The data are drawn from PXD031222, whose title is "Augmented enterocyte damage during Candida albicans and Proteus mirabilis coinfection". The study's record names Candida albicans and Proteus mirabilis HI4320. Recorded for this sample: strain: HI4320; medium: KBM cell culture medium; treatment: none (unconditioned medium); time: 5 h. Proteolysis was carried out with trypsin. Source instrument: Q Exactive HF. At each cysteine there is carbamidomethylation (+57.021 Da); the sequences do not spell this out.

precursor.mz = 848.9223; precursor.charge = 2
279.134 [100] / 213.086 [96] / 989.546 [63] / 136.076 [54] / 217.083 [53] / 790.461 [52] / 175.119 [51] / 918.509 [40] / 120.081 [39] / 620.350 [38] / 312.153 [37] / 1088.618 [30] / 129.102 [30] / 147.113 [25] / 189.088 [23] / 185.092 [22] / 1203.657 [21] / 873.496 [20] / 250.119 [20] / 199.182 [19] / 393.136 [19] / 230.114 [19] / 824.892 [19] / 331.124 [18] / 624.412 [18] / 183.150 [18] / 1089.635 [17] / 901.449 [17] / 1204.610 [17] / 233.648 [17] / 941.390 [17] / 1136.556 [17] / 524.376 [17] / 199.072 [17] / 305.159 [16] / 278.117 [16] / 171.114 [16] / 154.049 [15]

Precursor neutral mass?
Using (m/z − 1.00728) × 2, the mass is 1695.830 Da.

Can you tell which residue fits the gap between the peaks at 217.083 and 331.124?
The distance between the peaks is 114.041, which fits the residue mass of asparagine (N), 114.043.

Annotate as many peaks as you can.
175.119: y1 +R | 620.350: y6 | 790.461: y8 +GI | 918.509: y9 +Q | 989.546: y10 +A | 1088.618: y11 +V | 1203.657: y12 +D | 217.083: b2 +SE | 331.124: b3 +N | 305.159: y2-NH3 | 199.072: b2-H2O | 189.088: a2 | 171.114: internal VA | 393.136: internal NYD | 120.081: imm F | 136.076: imm Y

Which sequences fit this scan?
* SENYDVAQGIGAGLFR (confident, 99%)

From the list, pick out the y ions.
y1, y6, y8, y9, y10, y11 and y12.

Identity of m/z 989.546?
That peak, m/z 989.546, is y10: the last 10 residues (AQGIGAGLFR), charge 1+.

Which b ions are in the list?
b2 and b3.